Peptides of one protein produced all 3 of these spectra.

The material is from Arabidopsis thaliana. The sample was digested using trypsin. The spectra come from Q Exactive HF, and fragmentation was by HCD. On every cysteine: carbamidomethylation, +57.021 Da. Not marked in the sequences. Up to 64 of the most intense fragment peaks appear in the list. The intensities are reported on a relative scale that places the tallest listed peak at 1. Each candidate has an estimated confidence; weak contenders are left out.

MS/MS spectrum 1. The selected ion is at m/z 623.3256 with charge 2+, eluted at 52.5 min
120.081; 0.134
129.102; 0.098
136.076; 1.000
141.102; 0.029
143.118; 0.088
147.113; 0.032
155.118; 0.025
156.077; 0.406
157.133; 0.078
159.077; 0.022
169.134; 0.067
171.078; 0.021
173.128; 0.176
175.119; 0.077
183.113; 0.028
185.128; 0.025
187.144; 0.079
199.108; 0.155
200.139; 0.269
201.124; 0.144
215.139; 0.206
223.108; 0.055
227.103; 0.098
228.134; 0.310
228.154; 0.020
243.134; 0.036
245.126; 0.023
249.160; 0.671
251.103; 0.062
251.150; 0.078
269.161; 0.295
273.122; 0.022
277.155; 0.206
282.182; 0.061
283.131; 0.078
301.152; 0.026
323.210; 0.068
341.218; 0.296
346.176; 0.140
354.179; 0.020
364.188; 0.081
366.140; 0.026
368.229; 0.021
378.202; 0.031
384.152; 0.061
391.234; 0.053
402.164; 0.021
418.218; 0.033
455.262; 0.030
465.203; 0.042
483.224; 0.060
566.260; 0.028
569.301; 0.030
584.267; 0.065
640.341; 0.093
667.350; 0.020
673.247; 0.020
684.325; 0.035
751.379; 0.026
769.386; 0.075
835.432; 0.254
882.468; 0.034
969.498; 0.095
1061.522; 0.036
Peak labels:
  156.077 y1+ +H
  269.161 y2+ +I
  368.229 y3+ +V
  455.262 y4+ +S
  569.301 y5+ +N
  640.341 y6+ +A
  769.386 y7+ +E
  882.468 y8+ +L
  969.498 y9+ +S
  277.155 b2+ +LY
  364.188 b3+ +S
  251.150 y2-H2O+
  751.379 y7-H2O+
  346.176 b3-H2O+
  249.160 a2+
  173.128 int. SL-CO
  183.113 int. SL-H2O
  201.124 int. SL
  215.139 int. LE-CO
  223.108 int. YS-CO
  243.134 int. LE
  251.103 int. YS
  273.122 int. ANS
  301.152 int. NSV
  402.164 int. EANS
  136.076 Imm-Y
Best candidate: LYSLEANSVIH
Confidence in the match: 0.99

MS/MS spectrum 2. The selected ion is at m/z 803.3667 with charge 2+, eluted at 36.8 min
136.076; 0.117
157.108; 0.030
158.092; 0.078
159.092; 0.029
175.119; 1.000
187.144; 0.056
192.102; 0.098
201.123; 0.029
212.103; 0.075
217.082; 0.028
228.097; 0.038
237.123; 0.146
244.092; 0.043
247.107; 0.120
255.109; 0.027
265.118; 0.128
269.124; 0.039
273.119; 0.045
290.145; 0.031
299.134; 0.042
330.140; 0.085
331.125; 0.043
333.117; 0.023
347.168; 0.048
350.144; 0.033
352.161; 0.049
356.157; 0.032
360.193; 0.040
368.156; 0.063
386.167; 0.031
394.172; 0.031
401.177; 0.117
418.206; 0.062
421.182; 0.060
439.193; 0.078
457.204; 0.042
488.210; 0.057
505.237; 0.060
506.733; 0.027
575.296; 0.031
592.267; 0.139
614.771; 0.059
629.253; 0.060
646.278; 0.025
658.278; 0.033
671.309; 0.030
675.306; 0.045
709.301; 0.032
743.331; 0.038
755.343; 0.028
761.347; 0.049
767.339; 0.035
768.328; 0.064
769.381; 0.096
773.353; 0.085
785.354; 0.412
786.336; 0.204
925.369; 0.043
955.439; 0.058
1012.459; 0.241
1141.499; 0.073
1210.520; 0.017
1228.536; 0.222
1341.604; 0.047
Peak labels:
  575.296 y4+
  769.381 y6+ +GH
  955.439 y8+ +GE
  1012.459 y9+ +G
  506.733 y9++
  1141.499 y10+ +E
  1228.536 y11+ +S
  614.771 y11++
  1341.604 y12+ +I
  671.309 y12++
  265.118 b2+ +YT
  401.177 y3-H2O+
  1210.520 y11-H2O+
  247.107 b2-H2O+
  360.193 b3-H2O+
  237.123 a2+
  244.092 int. EGG
  331.125 int. SEGG
  136.076 Imm-Y
  159.092 Imm-W
Best candidate: YTISEGGEGHRDWV
Confidence in the match: 0.99

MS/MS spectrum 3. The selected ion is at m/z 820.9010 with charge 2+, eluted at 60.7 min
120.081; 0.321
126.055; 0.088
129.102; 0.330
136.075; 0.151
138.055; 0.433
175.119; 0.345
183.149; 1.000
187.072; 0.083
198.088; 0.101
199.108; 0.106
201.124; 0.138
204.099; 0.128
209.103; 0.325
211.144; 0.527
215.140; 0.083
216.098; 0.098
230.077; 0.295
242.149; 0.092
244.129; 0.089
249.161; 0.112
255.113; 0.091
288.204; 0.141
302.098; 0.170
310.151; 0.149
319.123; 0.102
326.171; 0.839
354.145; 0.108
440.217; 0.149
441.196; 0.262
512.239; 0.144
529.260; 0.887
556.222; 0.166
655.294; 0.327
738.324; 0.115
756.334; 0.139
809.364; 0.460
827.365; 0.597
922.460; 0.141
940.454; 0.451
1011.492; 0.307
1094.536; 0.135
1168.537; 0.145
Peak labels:
  204.099 y2+ +NA
  319.123 y3+ +D
  529.260 y5+ +PI
  209.103 b2+ +AH
  310.151 b3+ +T
  556.222 b5+ +DM
  655.294 b6+ +V
  756.334 b7+ +T
  827.365 b8+ +A
  940.454 b9+ +I
  1011.492 b10+ +A
  187.072 y2-NH3+
  302.098 y3-NH3+
  512.239 y5-NH3+
  738.324 b7-H2O+
  809.364 b8-H2O+
  1094.536 b11-H2O+
  183.149 int. PI-CO
  199.108 int. TP
  201.124 int. VT
  211.144 int. PI
  230.077 int. DN
  326.171 int. PID
  440.217 int. PIDN
Best candidate: AHTDMVTAIATPIDNA
Confidence in the match: 0.99

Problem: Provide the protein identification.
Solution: Small ribosomal subunit protein RACK1z (RACK1A, O24456).

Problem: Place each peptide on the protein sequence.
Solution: AHTDMVTAIATPIDNA (13-28), YTISEGGEGHRDWV (140-153), LYSLEANSVIH (229-239).

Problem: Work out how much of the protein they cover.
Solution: Of the 327 residues in the protein, the peptides cover 41, or 13%.